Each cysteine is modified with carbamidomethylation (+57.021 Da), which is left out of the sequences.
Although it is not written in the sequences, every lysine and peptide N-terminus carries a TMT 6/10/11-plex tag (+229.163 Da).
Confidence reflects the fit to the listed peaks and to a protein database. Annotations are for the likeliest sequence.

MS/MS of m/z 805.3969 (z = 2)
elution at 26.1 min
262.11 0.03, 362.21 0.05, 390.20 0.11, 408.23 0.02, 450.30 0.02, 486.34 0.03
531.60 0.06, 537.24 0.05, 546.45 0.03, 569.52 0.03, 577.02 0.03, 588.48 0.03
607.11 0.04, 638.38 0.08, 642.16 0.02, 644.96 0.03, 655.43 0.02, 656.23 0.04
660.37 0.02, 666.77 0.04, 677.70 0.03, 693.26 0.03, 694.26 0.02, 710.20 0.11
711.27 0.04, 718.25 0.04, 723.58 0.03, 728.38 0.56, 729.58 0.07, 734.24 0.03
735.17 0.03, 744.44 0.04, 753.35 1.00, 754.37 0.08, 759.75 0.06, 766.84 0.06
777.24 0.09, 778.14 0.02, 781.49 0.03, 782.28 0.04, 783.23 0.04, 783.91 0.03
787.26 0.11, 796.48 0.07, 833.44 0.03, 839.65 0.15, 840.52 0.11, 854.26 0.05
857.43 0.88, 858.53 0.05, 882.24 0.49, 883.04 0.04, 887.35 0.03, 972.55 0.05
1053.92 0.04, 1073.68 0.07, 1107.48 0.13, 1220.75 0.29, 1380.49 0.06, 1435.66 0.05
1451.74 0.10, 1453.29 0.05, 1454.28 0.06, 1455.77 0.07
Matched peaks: [(262.11, "y2 +SR"), (728.38, "y6"), (857.43, "y7 +E"), (972.55, "y8 +D"), (537.24, "b2 +CF"), (638.38, "b3 +T"), (753.35, "b4 +D"), (882.24, "b5 +E"), (1107.48, "b7 +PQ"), (1435.66, "b10 +LQS"), (486.34, "y4-NH3"), (362.21, "a1"), (390.20, "b1 or y3"), (1220.75, "y10 or b8"), (796.48, "precursor-H2O 2+"), (729.58, "y6 isotope"), (754.37, "b4 isotope"), (858.53, "y7 isotope"), (883.04, "b5 isotope")]
Assignment: CFTDEPQLQSR
Reliability: confident, 99%
Formula: C65[13C]4H109N18[15N]O23S
Monoisotopic mass: 1608.7769 Da
Share of listed intensity explained: 66%
Backbone bonds with an ion: 7 of 10
Order not shown by the fragments: C1-F2, P6-Q7, L8-Q9

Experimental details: Species in the dataset: Homo sapiens and Mus musculus. Sample conditions: material: sorted blood reticulocytes; method: TMT multiplexed, SPS-MS3 with FAIMS; fraction: BPRP fraction 10. For digestion, trypsin was used. Peptides were fragmented with CID. Fragment m/z values are accurate only to about 0.5.